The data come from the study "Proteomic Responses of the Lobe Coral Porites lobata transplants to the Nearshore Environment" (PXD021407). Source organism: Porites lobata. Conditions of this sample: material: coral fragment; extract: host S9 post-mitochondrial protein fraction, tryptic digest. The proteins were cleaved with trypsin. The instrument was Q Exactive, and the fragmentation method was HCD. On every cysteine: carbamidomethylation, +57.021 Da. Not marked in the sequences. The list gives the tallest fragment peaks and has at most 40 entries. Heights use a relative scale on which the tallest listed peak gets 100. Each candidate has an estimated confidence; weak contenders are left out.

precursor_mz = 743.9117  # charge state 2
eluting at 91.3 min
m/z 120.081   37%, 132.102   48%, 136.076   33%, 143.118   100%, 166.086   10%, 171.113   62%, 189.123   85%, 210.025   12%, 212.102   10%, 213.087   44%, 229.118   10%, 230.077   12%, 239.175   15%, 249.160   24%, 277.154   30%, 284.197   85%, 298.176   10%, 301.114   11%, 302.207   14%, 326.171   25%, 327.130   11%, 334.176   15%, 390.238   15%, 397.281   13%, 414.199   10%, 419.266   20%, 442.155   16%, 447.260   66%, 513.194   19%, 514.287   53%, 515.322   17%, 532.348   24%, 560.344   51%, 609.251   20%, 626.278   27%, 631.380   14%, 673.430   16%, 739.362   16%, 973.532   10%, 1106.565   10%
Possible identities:
#1 GIIYILADNPDIGL - near certain
Theoretical neutral mass: 1485.8079 Da
Precursor mass error: +0.6 ppm
Intensity explained: 79%
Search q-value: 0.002
Protein match: L-tryptophan decarboxylase PsiD-like domain-containing protein (PLOB_00030308, A0ABN8NVJ7)
Protein positions: 362-375
Measured neutral mass: 1485.809 Da
Peptide ends: one end was not made by the enzyme
Peak identities: 132.102 [y1]; 189.123 [y2]; 302.207 [y3]; 514.287 [y5]; 171.113 [b2]; 284.197 [b3]; 447.260 [b4]; 560.344 [b5]; 673.430 [b6]; 973.532 [b9]; 143.118 [a2]; 419.266 [a4]; 532.348 [a5]; 212.102 [NP internal]; 213.087 [PD internal]; 229.118 [DI internal]; 230.077 [DN internal]; 249.160 [IY-CO internal]; 277.154 [IY internal]; 301.114 [ADN internal]; 326.171 [PDI internal]; 327.130 [DNP internal]; 390.238 [IIY internal]; 414.199 [LADN internal]; 442.155 [DNPD internal]; 136.076 [immonium Y]